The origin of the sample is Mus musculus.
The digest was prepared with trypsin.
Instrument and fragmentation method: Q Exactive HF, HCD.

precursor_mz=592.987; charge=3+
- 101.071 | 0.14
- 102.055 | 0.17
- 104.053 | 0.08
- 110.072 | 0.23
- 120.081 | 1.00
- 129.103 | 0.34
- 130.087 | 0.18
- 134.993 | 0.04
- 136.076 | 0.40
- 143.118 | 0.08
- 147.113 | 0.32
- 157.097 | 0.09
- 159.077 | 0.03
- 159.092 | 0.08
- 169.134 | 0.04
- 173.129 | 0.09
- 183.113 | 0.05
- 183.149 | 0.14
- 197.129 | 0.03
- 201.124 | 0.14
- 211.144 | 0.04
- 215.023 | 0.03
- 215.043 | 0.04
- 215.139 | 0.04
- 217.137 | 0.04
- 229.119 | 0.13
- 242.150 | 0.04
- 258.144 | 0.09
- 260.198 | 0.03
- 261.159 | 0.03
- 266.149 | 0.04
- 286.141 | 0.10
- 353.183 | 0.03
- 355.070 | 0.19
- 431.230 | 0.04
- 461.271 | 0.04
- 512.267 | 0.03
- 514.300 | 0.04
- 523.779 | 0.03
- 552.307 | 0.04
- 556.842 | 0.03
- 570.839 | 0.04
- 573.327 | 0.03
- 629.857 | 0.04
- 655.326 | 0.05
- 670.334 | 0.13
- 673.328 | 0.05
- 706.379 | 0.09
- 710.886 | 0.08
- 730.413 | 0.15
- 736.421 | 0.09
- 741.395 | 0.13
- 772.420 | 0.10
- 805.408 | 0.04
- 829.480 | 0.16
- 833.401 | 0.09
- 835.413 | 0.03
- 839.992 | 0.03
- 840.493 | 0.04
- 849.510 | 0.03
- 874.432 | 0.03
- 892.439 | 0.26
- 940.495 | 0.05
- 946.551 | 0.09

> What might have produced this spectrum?
IDIPSVFIGESSANSLK - high, 99%

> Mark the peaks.
102.055 = imm. E, 120.081 = imm. F, 129.103 = y1-18, 130.087 = y1-17, 147.113 = y1, 201.124 = a2, 229.119 = b2, 258.144 = y5-17(2+), 260.198 = y2, 431.230 = internal-PSVF, 461.271 = y4, 514.300 = y5-18, 706.379 = y7, 772.420 = b7, 835.413 = y8, 874.432 = y9-18, 892.439 = y9

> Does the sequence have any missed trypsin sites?
No missed cleavages.